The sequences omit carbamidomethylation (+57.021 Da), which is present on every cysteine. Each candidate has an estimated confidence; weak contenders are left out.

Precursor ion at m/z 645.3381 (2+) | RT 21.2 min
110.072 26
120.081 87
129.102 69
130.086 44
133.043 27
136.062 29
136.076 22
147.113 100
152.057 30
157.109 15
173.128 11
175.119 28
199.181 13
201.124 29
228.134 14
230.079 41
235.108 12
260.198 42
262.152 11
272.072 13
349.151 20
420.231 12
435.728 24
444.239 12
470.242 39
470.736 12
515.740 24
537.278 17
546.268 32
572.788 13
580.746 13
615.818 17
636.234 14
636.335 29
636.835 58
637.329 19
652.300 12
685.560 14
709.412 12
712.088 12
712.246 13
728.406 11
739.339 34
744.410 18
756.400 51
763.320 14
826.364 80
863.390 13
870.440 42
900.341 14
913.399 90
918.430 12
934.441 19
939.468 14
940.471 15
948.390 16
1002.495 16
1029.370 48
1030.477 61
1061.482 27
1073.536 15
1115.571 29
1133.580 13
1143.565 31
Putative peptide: RPYEPINCIK
Match confidence: 0.99
Mods: only the fixed ones | Molecular formula: C57H92N16O16S | Order not fixed by the main ion series: P2-E4, P5-I6
Fragment ions: y1 at 147.11, y1-H2O at 129.10, b8 at 1030.48, precursor-NH3(2+) at 636.84, b6 at 756.40, y1-NH3 at 130.09, y2 at 260.20, b7 at 870.44, b4 at 546.27, b9 at 1143.57, precursor-H2O(2+) at 636.34, y9-H2O at 1115.57, C(cam) immonium at 133.04, b7(2+) at 435.73, b8(2+) at 515.74, Y immonium at 136.08, y6 at 744.41, y9 at 1133.58, y3 at 420.23, a6 at 728.41

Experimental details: Derived from Mus musculus. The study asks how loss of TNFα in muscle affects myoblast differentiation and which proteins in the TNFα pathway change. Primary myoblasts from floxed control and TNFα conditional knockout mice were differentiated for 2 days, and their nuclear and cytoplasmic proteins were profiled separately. Recorded for this sample: material: primary myoblasts; genotype: floxed control (Tnf flox); time: 2 days differentiation; extract: nuclear protein fraction. The proteins underwent trypsin digestion. Which instrument and fragmentation? Orbitrap Exploris 480 and HCD.